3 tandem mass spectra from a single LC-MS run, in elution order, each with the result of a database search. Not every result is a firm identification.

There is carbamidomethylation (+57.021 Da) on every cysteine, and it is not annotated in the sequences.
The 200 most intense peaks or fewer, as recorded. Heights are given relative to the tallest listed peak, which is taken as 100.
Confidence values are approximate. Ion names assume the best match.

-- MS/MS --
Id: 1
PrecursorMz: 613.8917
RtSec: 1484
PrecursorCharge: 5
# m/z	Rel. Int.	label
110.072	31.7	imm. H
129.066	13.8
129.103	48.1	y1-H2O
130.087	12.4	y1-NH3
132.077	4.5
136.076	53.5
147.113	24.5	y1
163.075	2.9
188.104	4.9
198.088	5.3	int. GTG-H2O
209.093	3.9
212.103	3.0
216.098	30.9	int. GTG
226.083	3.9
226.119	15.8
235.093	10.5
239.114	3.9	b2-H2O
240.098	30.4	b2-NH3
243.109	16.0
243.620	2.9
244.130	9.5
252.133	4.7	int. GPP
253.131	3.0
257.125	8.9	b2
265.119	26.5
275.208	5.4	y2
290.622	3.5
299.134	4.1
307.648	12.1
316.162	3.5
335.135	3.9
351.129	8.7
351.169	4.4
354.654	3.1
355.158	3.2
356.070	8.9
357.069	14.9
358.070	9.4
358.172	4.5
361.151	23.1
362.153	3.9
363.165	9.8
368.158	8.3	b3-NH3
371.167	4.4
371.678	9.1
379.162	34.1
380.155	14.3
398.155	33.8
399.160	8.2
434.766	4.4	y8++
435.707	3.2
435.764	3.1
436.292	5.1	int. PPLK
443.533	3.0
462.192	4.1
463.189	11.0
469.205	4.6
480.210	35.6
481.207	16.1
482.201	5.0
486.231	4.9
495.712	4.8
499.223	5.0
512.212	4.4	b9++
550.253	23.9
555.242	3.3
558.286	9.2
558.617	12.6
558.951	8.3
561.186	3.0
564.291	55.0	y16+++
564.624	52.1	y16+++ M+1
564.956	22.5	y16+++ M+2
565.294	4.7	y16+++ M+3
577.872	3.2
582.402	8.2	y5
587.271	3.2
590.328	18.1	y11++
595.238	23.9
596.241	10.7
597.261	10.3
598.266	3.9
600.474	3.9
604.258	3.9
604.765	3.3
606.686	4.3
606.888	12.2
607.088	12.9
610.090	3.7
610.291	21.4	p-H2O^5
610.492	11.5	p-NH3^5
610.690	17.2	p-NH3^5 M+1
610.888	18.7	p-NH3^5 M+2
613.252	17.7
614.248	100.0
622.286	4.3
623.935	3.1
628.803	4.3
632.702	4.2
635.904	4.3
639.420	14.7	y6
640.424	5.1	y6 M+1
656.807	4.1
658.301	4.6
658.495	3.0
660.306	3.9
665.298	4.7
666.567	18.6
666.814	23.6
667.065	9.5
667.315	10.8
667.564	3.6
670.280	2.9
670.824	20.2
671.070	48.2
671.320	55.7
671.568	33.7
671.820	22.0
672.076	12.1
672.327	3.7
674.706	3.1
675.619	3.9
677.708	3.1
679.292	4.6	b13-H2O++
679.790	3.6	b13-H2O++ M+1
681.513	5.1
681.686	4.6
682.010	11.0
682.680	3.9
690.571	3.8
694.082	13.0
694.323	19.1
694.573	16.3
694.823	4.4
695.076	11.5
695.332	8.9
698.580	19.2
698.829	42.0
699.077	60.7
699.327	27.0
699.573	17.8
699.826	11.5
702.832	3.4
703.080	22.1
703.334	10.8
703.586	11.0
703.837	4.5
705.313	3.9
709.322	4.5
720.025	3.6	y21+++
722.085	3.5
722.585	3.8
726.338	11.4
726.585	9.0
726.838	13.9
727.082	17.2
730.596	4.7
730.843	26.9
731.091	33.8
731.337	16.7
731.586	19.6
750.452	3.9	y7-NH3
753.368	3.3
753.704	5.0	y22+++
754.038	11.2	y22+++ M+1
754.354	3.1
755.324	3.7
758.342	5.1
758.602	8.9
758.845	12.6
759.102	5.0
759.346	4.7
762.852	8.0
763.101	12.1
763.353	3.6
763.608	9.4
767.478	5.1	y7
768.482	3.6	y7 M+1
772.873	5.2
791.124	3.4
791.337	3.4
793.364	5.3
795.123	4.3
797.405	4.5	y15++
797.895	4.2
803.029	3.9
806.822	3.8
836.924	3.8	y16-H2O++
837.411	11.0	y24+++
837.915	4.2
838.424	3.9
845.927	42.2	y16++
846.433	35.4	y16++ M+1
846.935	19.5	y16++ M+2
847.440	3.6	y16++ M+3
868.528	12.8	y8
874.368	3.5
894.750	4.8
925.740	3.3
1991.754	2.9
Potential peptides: {"QQQGNNHTN[+0.9840]GTGHPGNQDSSHTQGPPLKK": "tentative", "QQQGNN[+0.9840]HTNGTGHPGNQDSSHTQGPPLKK": "doubtful", "QQQGN[+0.9840]NHTNGTGHPGNQDSSHTQGPPLKK": "doubtful", "QQQGNNHTNGTGHPGNQDSSHTQGPPLKK via the M+1 peak": "doubtful"}
Neutral mass: 3064.422 Da

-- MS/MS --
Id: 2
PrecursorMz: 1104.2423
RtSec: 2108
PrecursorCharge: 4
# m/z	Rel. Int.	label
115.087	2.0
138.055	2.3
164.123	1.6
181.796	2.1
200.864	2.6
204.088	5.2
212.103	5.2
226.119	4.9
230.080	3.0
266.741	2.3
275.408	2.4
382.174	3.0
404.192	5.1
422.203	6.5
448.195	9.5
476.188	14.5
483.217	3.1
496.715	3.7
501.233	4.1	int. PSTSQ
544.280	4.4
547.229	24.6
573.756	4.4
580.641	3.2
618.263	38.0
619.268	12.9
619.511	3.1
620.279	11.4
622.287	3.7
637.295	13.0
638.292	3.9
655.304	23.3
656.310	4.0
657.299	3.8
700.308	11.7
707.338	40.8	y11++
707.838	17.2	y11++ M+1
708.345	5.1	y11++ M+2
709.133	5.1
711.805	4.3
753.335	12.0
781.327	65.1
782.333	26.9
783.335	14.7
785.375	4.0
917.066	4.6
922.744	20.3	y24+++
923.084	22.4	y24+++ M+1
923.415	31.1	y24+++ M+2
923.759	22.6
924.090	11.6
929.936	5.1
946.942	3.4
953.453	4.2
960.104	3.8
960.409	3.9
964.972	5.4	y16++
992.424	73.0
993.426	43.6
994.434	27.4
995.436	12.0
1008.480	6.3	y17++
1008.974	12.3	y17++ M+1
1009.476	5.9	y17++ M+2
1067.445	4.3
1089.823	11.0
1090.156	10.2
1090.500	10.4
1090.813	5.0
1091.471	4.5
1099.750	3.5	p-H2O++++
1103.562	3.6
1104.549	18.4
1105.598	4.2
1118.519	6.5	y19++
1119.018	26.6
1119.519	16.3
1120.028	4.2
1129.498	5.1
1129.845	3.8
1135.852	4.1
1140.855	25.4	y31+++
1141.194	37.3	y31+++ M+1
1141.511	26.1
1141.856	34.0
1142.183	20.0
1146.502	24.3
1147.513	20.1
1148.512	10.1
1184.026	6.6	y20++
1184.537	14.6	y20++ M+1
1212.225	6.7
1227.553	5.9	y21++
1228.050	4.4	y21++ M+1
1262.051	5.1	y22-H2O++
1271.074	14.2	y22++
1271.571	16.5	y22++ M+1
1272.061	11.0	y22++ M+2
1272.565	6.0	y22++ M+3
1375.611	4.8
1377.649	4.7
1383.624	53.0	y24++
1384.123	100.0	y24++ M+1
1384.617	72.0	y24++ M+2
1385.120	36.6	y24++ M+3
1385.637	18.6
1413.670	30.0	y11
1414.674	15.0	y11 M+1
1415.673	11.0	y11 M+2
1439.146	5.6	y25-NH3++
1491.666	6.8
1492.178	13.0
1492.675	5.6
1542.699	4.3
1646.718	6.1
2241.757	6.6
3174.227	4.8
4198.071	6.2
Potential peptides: {"[+42.0106]-SNPHAAYPNPGPSTSQPQSSMGYSATSQQPPQYSHQTHRY": "fairly confident"}
Calculated mass: 4412.9530 Da; Neutral mass: 4412.940 Da

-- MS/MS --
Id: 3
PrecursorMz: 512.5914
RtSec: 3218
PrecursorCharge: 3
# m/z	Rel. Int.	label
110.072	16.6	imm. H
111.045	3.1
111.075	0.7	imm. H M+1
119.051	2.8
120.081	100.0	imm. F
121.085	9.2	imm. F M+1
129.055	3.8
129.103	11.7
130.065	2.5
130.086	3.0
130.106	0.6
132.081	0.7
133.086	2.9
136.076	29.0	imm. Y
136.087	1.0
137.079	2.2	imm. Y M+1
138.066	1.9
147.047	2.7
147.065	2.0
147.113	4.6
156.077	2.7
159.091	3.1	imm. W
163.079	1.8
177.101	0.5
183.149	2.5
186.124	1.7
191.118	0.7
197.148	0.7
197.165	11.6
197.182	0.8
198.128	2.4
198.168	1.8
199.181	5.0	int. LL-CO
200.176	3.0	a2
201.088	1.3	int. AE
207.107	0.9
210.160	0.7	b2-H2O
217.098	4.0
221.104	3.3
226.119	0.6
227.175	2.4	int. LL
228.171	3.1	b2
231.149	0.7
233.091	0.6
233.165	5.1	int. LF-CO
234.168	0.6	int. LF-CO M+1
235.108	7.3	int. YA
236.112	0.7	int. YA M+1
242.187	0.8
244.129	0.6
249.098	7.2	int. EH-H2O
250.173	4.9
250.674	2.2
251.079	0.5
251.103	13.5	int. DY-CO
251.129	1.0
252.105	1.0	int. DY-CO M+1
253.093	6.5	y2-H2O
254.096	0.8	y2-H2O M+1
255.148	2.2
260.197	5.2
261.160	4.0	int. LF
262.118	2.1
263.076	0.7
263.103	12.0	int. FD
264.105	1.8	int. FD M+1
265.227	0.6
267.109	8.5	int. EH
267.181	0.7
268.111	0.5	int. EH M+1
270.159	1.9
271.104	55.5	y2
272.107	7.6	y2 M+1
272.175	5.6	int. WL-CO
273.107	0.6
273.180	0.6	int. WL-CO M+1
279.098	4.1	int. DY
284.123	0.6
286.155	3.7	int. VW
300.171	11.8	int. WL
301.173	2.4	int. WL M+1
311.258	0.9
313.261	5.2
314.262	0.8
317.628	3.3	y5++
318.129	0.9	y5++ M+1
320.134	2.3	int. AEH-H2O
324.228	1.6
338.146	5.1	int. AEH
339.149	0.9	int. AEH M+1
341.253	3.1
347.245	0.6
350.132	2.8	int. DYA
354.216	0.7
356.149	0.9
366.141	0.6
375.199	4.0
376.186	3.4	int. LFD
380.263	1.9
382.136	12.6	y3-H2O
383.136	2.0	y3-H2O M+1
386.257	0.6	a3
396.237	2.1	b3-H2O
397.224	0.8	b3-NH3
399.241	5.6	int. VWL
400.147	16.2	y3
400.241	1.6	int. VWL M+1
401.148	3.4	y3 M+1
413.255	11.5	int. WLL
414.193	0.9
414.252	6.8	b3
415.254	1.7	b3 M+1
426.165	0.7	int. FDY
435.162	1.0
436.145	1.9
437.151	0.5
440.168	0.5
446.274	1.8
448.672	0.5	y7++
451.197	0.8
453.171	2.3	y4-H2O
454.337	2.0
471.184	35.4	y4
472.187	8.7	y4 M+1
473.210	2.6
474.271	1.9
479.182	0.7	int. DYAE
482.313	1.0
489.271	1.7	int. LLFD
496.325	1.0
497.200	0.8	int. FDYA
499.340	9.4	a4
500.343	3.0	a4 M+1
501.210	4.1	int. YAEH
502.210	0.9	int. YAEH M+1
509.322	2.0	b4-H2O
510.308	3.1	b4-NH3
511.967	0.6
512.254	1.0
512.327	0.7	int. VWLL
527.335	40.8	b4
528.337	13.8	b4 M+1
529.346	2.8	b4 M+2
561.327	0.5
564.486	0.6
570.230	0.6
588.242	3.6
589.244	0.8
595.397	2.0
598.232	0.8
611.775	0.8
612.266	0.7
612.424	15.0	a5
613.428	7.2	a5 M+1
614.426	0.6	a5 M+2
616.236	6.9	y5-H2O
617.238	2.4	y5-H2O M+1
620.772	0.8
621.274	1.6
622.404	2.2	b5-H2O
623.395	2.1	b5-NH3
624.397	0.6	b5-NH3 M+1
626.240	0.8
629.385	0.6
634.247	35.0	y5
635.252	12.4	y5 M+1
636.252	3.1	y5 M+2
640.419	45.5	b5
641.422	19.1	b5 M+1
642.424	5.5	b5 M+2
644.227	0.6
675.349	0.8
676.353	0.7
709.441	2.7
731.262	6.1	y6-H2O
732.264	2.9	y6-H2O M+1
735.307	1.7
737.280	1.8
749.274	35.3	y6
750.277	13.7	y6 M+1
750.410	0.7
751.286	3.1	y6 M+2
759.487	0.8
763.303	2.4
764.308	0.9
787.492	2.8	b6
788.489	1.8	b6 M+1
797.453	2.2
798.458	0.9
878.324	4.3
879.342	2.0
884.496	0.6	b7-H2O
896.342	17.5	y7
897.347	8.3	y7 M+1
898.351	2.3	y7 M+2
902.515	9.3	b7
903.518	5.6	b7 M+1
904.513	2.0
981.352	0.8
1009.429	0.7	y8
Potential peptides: {"KVWLLFDYAEHD": "confident"}
Calculated mass: 1534.7456 Da; Neutral mass: 1534.752 Da

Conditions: The biological source of the sample is Homo sapiens. The method of fragmentation was HCD.